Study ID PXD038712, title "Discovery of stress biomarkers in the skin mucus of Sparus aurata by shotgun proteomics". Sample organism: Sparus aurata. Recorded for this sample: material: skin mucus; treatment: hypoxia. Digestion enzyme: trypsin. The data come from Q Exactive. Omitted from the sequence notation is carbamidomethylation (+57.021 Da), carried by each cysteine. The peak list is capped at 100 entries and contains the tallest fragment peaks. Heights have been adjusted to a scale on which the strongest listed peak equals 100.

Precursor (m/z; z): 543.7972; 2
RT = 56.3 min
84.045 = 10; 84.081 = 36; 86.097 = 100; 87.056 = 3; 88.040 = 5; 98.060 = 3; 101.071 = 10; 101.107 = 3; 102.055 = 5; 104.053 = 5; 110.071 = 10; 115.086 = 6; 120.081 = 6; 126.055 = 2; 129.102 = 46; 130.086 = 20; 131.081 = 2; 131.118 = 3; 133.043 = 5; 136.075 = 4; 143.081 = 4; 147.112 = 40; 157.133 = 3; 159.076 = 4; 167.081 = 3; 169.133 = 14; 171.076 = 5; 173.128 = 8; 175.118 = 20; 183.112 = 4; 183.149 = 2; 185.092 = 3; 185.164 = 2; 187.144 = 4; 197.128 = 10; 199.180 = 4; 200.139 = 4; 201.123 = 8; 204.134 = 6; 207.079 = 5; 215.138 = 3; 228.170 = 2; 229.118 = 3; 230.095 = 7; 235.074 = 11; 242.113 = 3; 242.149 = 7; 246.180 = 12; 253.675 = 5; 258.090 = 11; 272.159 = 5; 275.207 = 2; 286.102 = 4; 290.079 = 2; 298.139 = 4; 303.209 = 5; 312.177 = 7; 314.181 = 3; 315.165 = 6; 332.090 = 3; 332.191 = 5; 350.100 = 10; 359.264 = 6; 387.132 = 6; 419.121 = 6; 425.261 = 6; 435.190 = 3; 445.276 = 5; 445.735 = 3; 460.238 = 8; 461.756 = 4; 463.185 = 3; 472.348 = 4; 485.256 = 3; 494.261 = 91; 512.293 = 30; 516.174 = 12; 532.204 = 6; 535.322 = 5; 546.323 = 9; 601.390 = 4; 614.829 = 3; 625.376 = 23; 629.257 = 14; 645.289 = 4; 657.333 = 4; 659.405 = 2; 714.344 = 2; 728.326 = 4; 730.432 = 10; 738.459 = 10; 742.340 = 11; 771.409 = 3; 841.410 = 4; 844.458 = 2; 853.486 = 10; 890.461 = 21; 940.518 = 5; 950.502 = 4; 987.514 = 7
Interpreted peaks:
147.112,y1 +K
246.180,y2 +V
359.264,y3 +L
472.348,y4 +I
601.390,y5 +E
730.432,y6 +E
890.461,y7 +C
445.735,y7^2
987.514,y8 +P
494.261,y8^2
197.128,b2 +VP
728.326,b6
841.410,b7 +L
129.102,y1-H2O
130.086,y1-NH3
228.170,y2-H2O
485.256,y8-H2O^2
169.133,a2
387.132,PCE internal
419.121,CEE internal
516.174,PCEE internal
532.204,CEEI internal
629.257,PCEEI internal
742.340,PCEEIL internal
84.045,imm. E-H2O
84.081,imm. K-NH3
86.097,imm. L/I
101.107,imm. K
102.055,imm. E
133.043,imm. C(cam)
Suggested sequence: VPCEEILVK
Estimated probability: 99%
Error: +0.7 ppm
Intensity explained: 57%
Bond coverage: 8 of 8
Protein match: Filamin A (flna, A0A671TIY6)
Species: Sparus aurata
Measured neutral mass: 1085.580 Da
Stretches of unproven order: none
Probable co-eluting peptide: QVKPVVDDSLTLQGK [z=3] - y2 204.134, y3 332.191, y4 445.276, y5 546.323, y6 659.405